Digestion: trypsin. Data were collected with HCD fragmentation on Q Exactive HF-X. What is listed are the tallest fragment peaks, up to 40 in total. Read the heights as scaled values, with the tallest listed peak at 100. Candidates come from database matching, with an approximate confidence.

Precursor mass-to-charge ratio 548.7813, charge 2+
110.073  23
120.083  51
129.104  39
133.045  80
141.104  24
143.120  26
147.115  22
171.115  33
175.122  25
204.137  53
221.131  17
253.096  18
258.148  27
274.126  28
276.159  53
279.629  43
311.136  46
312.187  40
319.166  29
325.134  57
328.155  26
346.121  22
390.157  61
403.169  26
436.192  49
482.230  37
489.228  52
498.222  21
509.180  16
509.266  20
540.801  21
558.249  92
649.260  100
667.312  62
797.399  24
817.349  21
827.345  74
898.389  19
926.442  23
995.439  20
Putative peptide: VAEGEALDHR
Match confidence: probable
Close rivals: none close
PTMs: none
Formula: C45H73N15O17
Monoisotopic mass: 1095.5309 Da
Explained intensity: 10%
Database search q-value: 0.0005
Source protein: L-lactate dehydrogenase (RAK27_01340, A0AAW9JLM7)
Residues: 40-49
Organism: Carnobacterium maltaromaticum
Neutral mass: 1095.548 Da
Stretches of unproven order: V1-A2, G4-H9
Explained peaks:
110.073  23 <imm H>
120.083  51 <unassigned>
129.104  39 <unassigned>
133.045  80 <unassigned>
141.104  24 <unassigned>
143.120  26 <a2>
147.115  22 <unassigned>
171.115  33 <b2>
175.122  25 <y1>
204.137  53 <unassigned>
221.131  17 <unassigned>
253.096  18 <unassigned>
258.148  27 <unassigned>
274.126  28 <unassigned>
276.159  53 <unassigned>
279.629  43 <unassigned>
311.136  46 <unassigned>
312.187  40 <unassigned>
319.166  29 <unassigned>
325.134  57 <unassigned>
328.155  26 <unassigned>
346.121  22 <unassigned>
390.157  61 <unassigned>
403.169  26 <unassigned>
436.192  49 <unassigned>
482.230  37 <unassigned>
489.228  52 <unassigned>
498.222  21 <unassigned>
509.180  16 <unassigned>
509.266  20 <unassigned>
540.801  21 <unassigned>
558.249  92 <unassigned>
649.260  100 <unassigned>
667.312  62 <unassigned>
797.399  24 <y7>
817.349  21 <unassigned>
827.345  74 <unassigned>
898.389  19 <unassigned>
926.442  23 <y8>
995.439  20 <unassigned>